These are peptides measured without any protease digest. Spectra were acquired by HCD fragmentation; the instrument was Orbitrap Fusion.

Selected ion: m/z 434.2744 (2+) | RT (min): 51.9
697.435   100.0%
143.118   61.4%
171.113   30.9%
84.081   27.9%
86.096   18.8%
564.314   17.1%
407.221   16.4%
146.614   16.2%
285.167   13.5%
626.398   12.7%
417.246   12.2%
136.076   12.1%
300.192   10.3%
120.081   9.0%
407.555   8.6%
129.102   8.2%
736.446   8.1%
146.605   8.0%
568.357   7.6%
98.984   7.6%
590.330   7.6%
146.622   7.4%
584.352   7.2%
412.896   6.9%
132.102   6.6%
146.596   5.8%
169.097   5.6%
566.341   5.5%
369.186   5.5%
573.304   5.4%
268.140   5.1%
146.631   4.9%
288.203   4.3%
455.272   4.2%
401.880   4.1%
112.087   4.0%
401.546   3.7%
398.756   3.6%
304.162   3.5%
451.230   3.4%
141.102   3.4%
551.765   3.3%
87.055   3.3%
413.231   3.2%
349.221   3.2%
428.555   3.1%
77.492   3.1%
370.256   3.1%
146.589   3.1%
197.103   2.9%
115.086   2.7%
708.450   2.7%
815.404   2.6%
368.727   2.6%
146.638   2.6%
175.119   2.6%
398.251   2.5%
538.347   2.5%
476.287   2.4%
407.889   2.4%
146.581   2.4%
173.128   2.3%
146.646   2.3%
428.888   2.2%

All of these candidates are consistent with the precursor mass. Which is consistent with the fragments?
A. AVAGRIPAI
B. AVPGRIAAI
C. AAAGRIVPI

The answer is AVAGRIPAI, option A.

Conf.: almost certain, 99%
Fragment ions:
imm. L/I	86.096
imm. R-17	112.087
y1	132.102
int(PA-28)	141.102
a2	143.118
int(PA)	169.097
b2	171.113
int(AGR)	285.167
y3	300.192
y7^2+	349.221
b8^2+	368.727
int(AGRI)	398.251
y8^2+	398.756
b5	455.272
b6	568.357
y6	626.398
y7	697.435
a8	708.450
b8	736.446